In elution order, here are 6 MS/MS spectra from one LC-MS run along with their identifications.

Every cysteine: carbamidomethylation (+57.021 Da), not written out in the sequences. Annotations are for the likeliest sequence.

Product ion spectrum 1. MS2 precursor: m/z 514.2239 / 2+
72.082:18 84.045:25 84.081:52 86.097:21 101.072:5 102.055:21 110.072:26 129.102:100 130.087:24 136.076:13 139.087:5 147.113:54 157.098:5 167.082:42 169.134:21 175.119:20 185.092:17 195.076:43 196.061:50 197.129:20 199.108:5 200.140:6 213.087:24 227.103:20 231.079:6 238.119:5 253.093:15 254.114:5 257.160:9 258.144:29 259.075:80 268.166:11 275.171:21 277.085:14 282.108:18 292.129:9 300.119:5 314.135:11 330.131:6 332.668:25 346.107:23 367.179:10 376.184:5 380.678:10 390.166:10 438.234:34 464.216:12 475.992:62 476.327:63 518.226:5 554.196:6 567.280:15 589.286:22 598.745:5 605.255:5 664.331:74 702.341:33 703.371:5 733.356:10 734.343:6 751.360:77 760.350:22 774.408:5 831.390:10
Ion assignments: 84.045 = immonium E-H2O | 84.081 = immonium K-NH3 | 101.072 = immonium Q | 102.055 = a1 | 129.102 = y1-H2O | 130.087 = y1-NH3 | 136.076 = immonium Y | 147.113 = y1 | 213.087 = b2-CH4SO | 257.160 = y2-H2O | 258.144 = y2-NH3 | 259.075 = b2-H2O | 275.171 = y2 | 277.085 = b2 | 300.119 = b3-CH4SO | 314.135 = internal SPE | 332.668 = y5^2 | 346.107 = b3-H2O | 367.179 = y6-H2O^2 | 376.184 = y6^2 | 390.166 = internal PEY | 438.234 = y3 | 518.226 = internal PEYQ | 567.280 = y4 | 664.331 = y5 | 733.356 = y6-H2O | 751.360 = y6
Sequence: EM[Oxidation]SPEYQK, probability 0.99
Monoisotopic mass: 1026.4328 Da

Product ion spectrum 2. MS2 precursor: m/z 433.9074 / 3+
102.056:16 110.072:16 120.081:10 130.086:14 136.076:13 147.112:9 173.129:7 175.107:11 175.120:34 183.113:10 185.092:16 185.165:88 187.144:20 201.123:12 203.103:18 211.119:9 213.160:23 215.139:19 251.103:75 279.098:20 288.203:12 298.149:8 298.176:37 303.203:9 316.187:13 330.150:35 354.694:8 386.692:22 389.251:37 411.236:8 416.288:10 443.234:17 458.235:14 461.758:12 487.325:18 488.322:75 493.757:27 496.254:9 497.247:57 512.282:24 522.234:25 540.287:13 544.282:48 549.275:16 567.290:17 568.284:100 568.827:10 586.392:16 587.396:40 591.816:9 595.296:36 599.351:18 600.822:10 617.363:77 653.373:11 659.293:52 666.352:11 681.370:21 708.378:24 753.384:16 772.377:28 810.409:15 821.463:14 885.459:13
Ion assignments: 102.056 = immonium E | 110.072 = immonium H | 175.120 = y1 | 185.165 = a2 | 213.160 = b2 | 298.149 = y5-CH4SO^2 | 298.176 = internal LTT-H2O | 316.187 = internal LTT | 330.150 = y5^2 | 354.694 = y6-CH4SO^2 | 386.692 = y6^2 | 411.236 = y7-CH4SO^2 | 443.234 = y7^2 | 458.235 = y4-CH4SO | 461.758 = y8-CH4SO^2 | 493.757 = y8^2 | 512.282 = y9-CH4SO^2 | 522.234 = y4 | 544.282 = y9^2 | 568.827 = y10-CH4SO^2 | 591.816 = y10-H2O^2 | 595.296 = y5-CH4SO | 600.822 = y10^2 | 659.293 = y5 | 708.378 = y6-CH4SO | 772.377 = y6 | 821.463 = y7-CH4SO | 885.459 = y7
Sequence: VLTTLLHEM[Oxidation]AR, probability 0.99
Monoisotopic mass: 1298.7017 Da

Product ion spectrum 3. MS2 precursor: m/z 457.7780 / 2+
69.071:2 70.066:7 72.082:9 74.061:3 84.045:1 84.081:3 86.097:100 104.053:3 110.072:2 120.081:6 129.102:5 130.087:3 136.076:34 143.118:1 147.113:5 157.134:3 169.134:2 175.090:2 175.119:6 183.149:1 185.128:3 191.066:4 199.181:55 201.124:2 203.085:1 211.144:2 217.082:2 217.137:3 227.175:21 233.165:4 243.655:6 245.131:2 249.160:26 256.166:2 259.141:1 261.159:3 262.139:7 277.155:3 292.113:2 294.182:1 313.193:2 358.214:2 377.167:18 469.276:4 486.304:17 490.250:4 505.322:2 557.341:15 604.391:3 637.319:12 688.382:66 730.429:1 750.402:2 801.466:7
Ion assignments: 70.066 = immonium P | 74.061 = immonium T | 86.097 = immonium L/I | 104.053 = immonium M | 175.090 = internal MA-CO | 175.119 = y1 | 183.149 = internal PL-CO | 199.181 = a2 | 203.085 = internal MA | 211.144 = internal PL | 217.137 = internal IM-CO | 227.175 = b2 | 243.655 = y4^2 | 245.131 = internal IM | 259.141 = y2-NH3 | 358.214 = b3 | 469.276 = y4-NH3 | 486.304 = y4 | 557.341 = y5 | 688.382 = y6 | 801.466 = y7
Sequence: IIMAPLTR, probability 0.95
Monoisotopic mass: 913.5419 Da

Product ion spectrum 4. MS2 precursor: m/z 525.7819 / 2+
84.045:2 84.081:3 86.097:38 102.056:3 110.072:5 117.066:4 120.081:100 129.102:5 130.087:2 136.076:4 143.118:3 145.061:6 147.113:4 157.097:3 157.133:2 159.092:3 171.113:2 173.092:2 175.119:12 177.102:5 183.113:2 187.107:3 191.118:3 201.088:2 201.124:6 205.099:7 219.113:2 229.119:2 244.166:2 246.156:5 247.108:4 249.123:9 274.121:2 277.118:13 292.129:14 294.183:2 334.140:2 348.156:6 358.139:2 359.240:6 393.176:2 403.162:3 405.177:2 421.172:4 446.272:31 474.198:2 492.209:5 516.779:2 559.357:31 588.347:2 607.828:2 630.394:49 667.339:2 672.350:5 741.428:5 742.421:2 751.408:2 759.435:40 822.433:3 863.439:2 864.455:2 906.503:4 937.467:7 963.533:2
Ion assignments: 84.045 = immonium E-H2O | 86.097 = immonium L/I | 102.056 = immonium E | 117.066 = a2 | 120.081 = immonium F | 145.061 = b2 | 173.092 = internal EA-CO | 175.119 = y1 | 177.102 = internal GF-CO | 183.113 = internal IS-H2O | 201.088 = internal EA | 201.124 = internal IS | 205.099 = internal GF | 246.156 = y2 | 249.123 = internal FE-CO | 274.121 = b3-H2O | 277.118 = internal FE | 292.129 = b3 | 334.140 = internal GFE | 348.156 = internal FEA | 359.240 = y3 | 393.176 = a4 | 403.162 = b4-H2O | 405.177 = internal GFEA | 421.172 = b4 | 446.272 = y4 | 474.198 = b5-H2O | 492.209 = b5 | 516.779 = precursor-H2O^2 | 559.357 = y5 | 630.394 = y6 | 741.428 = y7-H2O | 759.435 = y7 | 906.503 = y8 | 963.533 = y9
Sequence: SGFEAISLAR, probability 0.99
Monoisotopic mass: 1049.5506 Da

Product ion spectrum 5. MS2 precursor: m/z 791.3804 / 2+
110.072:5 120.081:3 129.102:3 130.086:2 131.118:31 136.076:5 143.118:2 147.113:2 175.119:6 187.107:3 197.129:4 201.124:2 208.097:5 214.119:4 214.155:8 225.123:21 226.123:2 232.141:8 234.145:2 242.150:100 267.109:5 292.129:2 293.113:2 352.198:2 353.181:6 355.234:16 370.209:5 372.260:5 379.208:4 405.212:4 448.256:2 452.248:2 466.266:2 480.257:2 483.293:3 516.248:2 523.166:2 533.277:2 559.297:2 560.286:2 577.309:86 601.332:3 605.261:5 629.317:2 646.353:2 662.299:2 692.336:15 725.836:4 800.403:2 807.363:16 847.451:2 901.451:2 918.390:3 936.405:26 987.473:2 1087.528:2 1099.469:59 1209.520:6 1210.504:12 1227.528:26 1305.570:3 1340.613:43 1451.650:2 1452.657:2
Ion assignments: 120.081 = immonium F | 136.076 = immonium Y | 175.119 = y1 | 214.155 = a2 | 225.123 = b2-NH3 | 232.141 = y2 | 242.150 = b2 | 292.129 = internal QY | 293.113 = internal YE | 355.234 = b3 | 370.209 = internal QLQ | 379.208 = y3 | 405.212 = internal LQY | 466.266 = b4-NH3 | 480.257 = y4 | 483.293 = b4 | 523.166 = internal YEDD | 559.297 = y5-H2O | 560.286 = y5-NH3 | 577.309 = y5 | 605.261 = y10-H2O^2 | 646.353 = b5 | 662.299 = y11-NH3^2 | 692.336 = y6 | 725.836 = y12-H2O^2 | 807.363 = y7 | 918.390 = y8-H2O | 936.405 = y8 | 1099.469 = y9 | 1209.520 = y10-H2O | 1210.504 = y10-NH3 | 1227.528 = y10 | 1340.613 = y11 | 1451.650 = y12-NH3 | 1452.657 = y12-NH3 13C
Sequence: LQLQYEDDPTFGR, probability 0.99
Monoisotopic mass: 1580.7471 Da

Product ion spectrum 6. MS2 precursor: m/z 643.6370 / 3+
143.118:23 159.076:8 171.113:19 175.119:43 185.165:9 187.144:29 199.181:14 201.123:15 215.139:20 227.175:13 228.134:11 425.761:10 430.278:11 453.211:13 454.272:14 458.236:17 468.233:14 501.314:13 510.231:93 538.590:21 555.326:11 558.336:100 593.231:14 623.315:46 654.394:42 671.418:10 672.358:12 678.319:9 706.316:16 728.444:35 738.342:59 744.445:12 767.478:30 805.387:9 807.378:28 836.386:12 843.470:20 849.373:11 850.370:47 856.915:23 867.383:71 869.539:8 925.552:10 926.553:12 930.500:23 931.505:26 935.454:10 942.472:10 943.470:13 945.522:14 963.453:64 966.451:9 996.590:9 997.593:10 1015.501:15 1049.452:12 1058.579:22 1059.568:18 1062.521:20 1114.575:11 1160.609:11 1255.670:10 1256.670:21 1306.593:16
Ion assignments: 175.119 = y1 | 453.211 = y3 | 510.231 = y4 | 593.231 = internal PDHAGD | 623.315 = y5 | 678.319 = b7 | 738.342 = y6 | 836.386 = y15^2 | 849.373 = y7-H2O | 850.370 = b9 | 867.383 = y7 | 935.454 = a10 | 963.453 = b10 | 966.451 = y8 | 1062.521 = b11 | 1306.593 = b13
Sequence: SGLPDHAGDLVEDIGYDR, probability 0.99
Monoisotopic mass: 1927.8912 Da

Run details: Organism: Methylocystis hydrogenophila. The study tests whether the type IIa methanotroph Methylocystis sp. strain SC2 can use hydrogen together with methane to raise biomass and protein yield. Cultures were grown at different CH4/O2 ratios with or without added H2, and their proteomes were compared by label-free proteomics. Experimental condition: strain: SC2; material: cells. The protein sample was treated with trypsin for digestion. Recorded on Q Exactive.